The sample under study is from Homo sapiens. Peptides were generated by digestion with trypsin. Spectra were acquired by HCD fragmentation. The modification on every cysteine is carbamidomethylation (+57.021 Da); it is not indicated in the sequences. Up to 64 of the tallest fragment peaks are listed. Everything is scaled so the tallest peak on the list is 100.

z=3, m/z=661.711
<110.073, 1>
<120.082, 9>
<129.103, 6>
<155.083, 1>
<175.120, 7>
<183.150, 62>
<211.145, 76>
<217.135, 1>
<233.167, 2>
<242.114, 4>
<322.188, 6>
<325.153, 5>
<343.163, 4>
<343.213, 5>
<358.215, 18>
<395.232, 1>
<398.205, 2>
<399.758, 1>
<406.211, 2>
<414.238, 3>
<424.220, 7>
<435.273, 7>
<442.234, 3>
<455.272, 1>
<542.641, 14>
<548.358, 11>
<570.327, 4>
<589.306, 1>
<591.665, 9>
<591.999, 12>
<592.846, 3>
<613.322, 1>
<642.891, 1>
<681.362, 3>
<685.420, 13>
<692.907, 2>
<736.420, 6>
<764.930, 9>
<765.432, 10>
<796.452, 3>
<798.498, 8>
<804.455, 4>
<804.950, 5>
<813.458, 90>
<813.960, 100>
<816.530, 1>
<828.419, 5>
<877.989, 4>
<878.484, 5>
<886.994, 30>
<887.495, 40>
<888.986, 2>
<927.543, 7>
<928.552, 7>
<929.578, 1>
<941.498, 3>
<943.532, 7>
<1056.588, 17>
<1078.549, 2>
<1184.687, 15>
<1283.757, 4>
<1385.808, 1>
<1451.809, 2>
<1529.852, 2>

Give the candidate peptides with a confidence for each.
PLFPGSTVKEELHLIFR
Confidence: 99%

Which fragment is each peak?
imm(H): 110.073
imm(F): 120.082
internal-PG: 155.083
y1: 175.120
a2: 183.150
b2: 211.145
internal-PGS: 242.114
y2: 322.188
internal-PGST: 343.163
y5^2: 343.213
b3: 358.215
y6^2: 399.758
y3: 435.273
internal-PGSTV: 442.234
b4: 455.272
y14^3: 542.641
y4: 548.358
internal-PGSTVK: 570.327
y15^3: 591.665
y15^3 iso1: 591.999
y9^2: 592.846
y5: 685.420
y11^2: 692.907
y12^2: 736.420
y13^2: 764.930
y13^2 iso1: 765.432
y6: 798.498
y14-H2O^2: 804.455
y14-NH3^2: 804.950
y14^2: 813.458
y14^2 iso1: 813.960
y15-H2O^2: 877.989
y15-NH3^2: 878.484
y15^2: 886.994
y15^2 iso1: 887.495
b9: 927.543
b9 iso1: 928.552
y16^2: 943.532
b10: 1056.588
y9: 1184.687
y10: 1283.757